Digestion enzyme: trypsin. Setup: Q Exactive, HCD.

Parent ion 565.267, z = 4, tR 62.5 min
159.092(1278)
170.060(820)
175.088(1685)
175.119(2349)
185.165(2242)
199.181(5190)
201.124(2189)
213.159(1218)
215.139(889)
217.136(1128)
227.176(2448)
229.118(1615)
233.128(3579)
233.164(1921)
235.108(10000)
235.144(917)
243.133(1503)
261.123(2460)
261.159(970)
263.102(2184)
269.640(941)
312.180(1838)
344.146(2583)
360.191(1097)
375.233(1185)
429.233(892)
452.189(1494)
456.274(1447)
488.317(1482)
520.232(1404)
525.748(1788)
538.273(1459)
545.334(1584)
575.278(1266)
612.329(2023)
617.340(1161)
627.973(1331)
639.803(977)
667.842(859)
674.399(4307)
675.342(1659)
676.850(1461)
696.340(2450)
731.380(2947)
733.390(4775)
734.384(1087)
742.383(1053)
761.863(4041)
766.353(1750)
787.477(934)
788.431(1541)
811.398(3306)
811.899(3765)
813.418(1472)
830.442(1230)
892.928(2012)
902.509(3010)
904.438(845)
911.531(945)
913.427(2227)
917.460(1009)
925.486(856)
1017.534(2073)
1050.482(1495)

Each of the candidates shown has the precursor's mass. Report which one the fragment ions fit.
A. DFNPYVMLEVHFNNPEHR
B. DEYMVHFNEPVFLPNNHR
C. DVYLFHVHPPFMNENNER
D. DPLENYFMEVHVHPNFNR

Candidate A, DFNPYVMLEVHFNNPEHR.

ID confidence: 99%
Ions assigned: 175.119 [y1]; 235.108 [a2]; 261.123 [y4-NH3^2]; 263.102 [b2]; 269.640 [y4^2]; 312.180 [y2]; 360.191 [internal PYV]; 525.748 [y8^2]; 538.273 [y4]; 575.278 [y9^2]; 627.973 [y15^3]; 639.803 [y10^2]; 696.340 [y11^2]; 761.863 [y12^2]; 766.353 [y6]; 811.398 [y13^2]; 811.899 [y13^2 13C]; 892.928 [y14^2]; 913.427 [y7]; 1050.482 [y8]